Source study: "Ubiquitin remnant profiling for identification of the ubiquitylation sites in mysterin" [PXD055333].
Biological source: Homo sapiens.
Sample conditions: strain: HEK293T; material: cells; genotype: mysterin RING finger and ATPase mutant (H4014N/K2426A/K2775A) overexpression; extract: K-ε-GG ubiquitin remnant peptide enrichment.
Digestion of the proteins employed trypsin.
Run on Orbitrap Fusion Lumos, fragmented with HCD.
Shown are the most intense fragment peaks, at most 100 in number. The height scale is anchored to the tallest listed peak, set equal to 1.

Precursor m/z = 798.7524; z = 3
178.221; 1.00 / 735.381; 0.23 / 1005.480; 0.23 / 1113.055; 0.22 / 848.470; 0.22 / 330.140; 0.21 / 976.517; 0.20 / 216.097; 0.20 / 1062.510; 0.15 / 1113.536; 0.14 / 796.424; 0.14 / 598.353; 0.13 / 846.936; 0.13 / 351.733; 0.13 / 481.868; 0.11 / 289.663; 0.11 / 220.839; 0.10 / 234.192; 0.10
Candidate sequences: {"SQNIFLTK[+114.0429]DGTVQLGDFGIAR": "fairly high"}
Modifications: a diglycine remnant of ubiquitin on K8
Elemental formula: C105H168N30O34
Precursor mass error: +0.6 ppm
Matched intensity: 28%
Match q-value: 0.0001
From protein: Serine/threonine-protein kinase Nek1 (NEK1, Q96PY6)
Species: Homo sapiens
Precursor neutral mass: 2393.235 Da
Residues whose order the peaks leave open: S1-Q2, I4-V12, G15-R21
Identified fragments: 216.097 = b2, 330.140 = b3, 735.381 = y7, 848.470 = y8, 976.517 = y9